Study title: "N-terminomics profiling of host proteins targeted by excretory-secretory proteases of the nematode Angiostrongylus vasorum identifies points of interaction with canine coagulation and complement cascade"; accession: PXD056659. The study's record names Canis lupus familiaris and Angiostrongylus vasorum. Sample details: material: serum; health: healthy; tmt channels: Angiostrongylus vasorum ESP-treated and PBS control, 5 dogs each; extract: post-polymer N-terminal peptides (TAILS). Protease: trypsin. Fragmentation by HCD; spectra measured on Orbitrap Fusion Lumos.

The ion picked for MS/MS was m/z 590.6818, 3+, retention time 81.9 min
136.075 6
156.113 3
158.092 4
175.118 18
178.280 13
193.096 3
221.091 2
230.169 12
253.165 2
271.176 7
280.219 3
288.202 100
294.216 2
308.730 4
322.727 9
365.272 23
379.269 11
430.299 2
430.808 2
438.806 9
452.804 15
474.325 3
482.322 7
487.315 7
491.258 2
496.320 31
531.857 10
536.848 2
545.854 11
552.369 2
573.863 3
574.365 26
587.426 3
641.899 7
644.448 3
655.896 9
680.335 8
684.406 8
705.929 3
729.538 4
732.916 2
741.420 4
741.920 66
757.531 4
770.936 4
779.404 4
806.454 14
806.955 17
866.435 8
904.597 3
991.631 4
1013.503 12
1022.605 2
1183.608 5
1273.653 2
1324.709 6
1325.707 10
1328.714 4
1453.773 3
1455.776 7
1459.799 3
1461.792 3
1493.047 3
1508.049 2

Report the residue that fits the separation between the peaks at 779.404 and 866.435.
Measured gap 87.031 versus residue mass 87.032: a match to serine (S).

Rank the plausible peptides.
[+229.1629]-K[+229.1629]GIFSVGYGDLR
Assignment confidence: 99%

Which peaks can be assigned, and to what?
y2 288.202 | b10 2+ 741.920 | b5 2+ 496.320 | b7 2+ 574.365 | y1 175.118 | b4 2+ 452.804 | y9 1013.503 | tag ion 230.169 | b6 2+ 545.854 | b3 2+ 379.269 | b8 2+ 655.896 | b2 2+ 322.727 | y6 680.335 | y8 866.435 | b9 2+ 684.406 | y2-NH3 271.176 | b5-H2O 2+ 487.315 | imm. Y 136.075 | y11 1183.608 | y1-NH3 158.092 | y7 779.404 | b5 991.631 | b3 757.531 | a3 729.538 | b2 644.448 | b4 904.597 | GY-CO internal 193.096 | b1 587.426 | b10-H2O 2+ 732.916 | b1 2+ 294.216 | GY internal 221.091 | b6-H2O 2+ 536.848

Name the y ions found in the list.
y1, y2, y6, y7, y8, y9 and y11.

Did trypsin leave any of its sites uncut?
Number missed: 1, directly after K1.

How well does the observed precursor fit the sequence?
-0.3 ppm, based on a calculated m/z of 590.6820.